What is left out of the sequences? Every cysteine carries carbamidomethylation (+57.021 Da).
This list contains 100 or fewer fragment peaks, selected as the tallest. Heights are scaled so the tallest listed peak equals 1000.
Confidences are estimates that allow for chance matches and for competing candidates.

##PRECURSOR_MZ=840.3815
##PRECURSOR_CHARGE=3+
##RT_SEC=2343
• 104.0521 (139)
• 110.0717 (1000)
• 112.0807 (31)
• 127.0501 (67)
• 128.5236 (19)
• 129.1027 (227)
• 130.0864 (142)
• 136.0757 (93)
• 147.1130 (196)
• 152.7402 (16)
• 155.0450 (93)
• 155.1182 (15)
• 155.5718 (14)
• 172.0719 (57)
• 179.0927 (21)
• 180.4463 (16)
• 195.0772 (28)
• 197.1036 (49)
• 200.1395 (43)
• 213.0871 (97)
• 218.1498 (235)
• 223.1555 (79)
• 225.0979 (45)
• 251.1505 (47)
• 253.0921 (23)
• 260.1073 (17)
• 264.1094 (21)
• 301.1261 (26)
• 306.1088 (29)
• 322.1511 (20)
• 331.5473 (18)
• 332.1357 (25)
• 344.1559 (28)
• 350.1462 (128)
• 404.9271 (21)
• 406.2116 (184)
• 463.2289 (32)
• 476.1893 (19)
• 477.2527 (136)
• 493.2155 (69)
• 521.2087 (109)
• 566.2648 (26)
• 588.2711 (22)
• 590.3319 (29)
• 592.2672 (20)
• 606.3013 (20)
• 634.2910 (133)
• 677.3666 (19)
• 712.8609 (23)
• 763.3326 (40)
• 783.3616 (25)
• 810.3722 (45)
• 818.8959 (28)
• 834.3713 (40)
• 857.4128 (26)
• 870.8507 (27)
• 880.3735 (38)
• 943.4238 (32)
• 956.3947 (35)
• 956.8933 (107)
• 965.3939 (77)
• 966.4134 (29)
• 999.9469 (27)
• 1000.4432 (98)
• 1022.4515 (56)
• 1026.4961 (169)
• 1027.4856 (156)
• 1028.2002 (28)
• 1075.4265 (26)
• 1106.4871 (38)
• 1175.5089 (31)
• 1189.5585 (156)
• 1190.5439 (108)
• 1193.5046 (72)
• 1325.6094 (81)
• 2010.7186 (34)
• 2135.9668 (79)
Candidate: GNPDHIEASNASHYGEYSIAGMAK
Est. probability: 99%
Modified residues: none
Calculated mass: 2518.1183 Da
Mass error: +1.7 ppm
Matched intensity: 78%
From protein: Glycine reductase complex selenoprotein GrdB2 (TPE_2133, S5ZPS2)
Location: 240-263
Order not fixed by the main ion series: G1-N2, P3-D4, S9-A11, G15-Y17, G21-M22
Peak labels: 104.0521: imm. M, 110.0717: imm. H, 129.1027: y1-18, 130.0864: y1-17, 136.0757: imm. Y, 147.1130: y1, 155.0450: b2-17, 172.0719: b2, 197.1036: internal SH-28, 200.1395: y2-18, 213.0871: internal PD, 218.1498: y2, 223.1555: internal HI-28, 225.0979: internal SH, 251.1505: internal HI, 253.0921: internal DH, 260.1073: internal AGM, 344.1559: internal ASNA, 350.1462: internal PDH, 406.2116: y4, 463.2289: internal PDHI, 477.2527: y5, 493.2155: a5, 521.2087: b5, 590.3319: y6, 606.3013: a6, 634.2910: b6, 677.3666: y7, 763.3326: b7, 783.3616: y22^3, 834.3713: b8, 943.4238: y18^2, 956.3947: b18-18^2, 956.8933: b18-17^2, 965.3939: b18^2, 999.9469: y19^2, 1026.4961: y10, 1106.4871: b11, 1175.5089: b12-18, 1189.5585: y11, 1193.5046: b12, 2135.9668: y20

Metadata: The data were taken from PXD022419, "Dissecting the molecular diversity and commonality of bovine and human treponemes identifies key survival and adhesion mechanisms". The sample: organism: Treponema pedis; material: cell pellet. Digestion was done with trypsin. Instrument = Q Exactive.